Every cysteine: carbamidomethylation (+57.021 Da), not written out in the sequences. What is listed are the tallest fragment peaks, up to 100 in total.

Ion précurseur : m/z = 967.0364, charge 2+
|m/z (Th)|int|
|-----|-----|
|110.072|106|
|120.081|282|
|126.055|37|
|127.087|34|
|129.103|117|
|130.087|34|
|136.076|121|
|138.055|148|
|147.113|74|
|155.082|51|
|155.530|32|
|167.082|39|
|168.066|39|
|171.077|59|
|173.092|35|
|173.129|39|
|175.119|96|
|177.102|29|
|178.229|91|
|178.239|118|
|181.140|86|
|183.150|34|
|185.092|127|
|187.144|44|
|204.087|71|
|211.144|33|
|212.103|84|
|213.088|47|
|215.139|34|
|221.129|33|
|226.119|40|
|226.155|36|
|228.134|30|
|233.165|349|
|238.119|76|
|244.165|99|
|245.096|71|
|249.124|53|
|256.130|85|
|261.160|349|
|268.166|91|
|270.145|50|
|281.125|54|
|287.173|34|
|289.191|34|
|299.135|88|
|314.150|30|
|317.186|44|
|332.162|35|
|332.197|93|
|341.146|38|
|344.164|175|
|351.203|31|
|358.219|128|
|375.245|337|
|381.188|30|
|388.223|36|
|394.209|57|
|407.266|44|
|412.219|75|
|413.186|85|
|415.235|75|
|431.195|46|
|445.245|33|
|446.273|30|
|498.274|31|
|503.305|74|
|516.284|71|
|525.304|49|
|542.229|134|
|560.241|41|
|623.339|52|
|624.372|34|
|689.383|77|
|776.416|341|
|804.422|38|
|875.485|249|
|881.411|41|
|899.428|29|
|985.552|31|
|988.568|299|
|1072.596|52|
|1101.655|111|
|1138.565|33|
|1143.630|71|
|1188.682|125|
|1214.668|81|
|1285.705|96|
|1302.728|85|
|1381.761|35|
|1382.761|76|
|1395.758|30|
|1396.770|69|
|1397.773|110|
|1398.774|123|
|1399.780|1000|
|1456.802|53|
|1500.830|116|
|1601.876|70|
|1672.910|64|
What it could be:
1. FLATTPNSLLVSWQPPR(+6) (99%)
Monoisotopic mass: 1932.0565 Da
Share of listed intensity explained: 56%
Bonds covered: 14 of 16
Protein: Fibronectin (FN1, P02751)
Species: Homo sapiens
Precursor neutral mass: 1932.058 Da
Residues whose order the peaks leave open: F1-L2
What each peak is: 1399.78 y12, 261.16 b2, 233.17 a2, 776.42 y6, 375.25 y3, 988.57 y8, 120.08 F immonium, 875.49 y7, 358.22 y3-NH3, 1188.68 y10, 1500.83 y13, 1101.66 y9, 1285.71 y11-NH3, 332.20 b3, 299.14 int(PNS), 181.14 y1, 1302.73 y11, 212.10 int(PN), 689.38 y5, 1382.76 y12-NH3, 415.24 b4-H2O, 412.22 int(PNSL), 503.31 y4, 516.28 b5-H2O, 1601.88 y14, 1672.91 y15, 281.13 int(PNS-H2O), 155.08 int(AT-H2O), 525.30 int(PNSLL), 226.12 int(QP), 173.09 int(AT), 1381.76 y12-H2O, 624.37 int(PNSLLV)

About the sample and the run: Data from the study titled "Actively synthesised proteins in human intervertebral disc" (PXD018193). Organism: Homo sapiens. The sample: material: nucleus pulposus; clinical group: adolescent idiopathic scoliosis (young, non-degenerated); treatment: ex vivo explant culture with heavy arginine and lysine in hypoxia (1% oxygen); time: 7 days; medium: arginine- and lysine-free alpha-MEM with 10% dialysed FBS, Arg6 and Lys4. Protein cleavage by trypsin. Setup: Orbitrap Fusion Lumos, HCD.